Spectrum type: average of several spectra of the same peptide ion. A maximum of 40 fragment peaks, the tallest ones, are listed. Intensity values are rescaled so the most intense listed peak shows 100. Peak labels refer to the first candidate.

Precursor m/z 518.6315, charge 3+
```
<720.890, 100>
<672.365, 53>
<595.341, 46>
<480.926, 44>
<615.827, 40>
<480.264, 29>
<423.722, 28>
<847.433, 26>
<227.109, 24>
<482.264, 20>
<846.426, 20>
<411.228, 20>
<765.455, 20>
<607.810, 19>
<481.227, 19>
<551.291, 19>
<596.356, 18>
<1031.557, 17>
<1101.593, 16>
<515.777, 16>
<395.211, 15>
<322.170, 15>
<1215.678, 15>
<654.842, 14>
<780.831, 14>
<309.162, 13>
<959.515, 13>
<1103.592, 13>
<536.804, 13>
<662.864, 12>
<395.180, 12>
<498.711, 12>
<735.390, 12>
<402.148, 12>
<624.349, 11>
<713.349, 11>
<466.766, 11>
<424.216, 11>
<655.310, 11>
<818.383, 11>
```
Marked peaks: 720.89 is y14++, 672.37 is y13++, 595.34 is y6, 480.93 is y14+++, 615.83 is y12++, 480.26 is b9++, 423.72 is b8++, 227.11 is y2, 482.26 is y5, 846.43 is b8, 411.23 is y4, 765.46 is y8, 1031.56 is y10, 395.21 is b7++, 959.52 is b9, 536.80 is b10++
Likeliest peptide: IPIQAHEGLIAALAH
Reliability: firm
PTMs: none; Elemental formula: C71H116N20O19; Intensity explained: 59%; Backbone bonds with an ion: 10 of 14; Residues the ladder does not order: Q4-A5, H6-E7, A12-L13, A14-H15

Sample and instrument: The sample material stems from Zea mays. Fragmented using CID.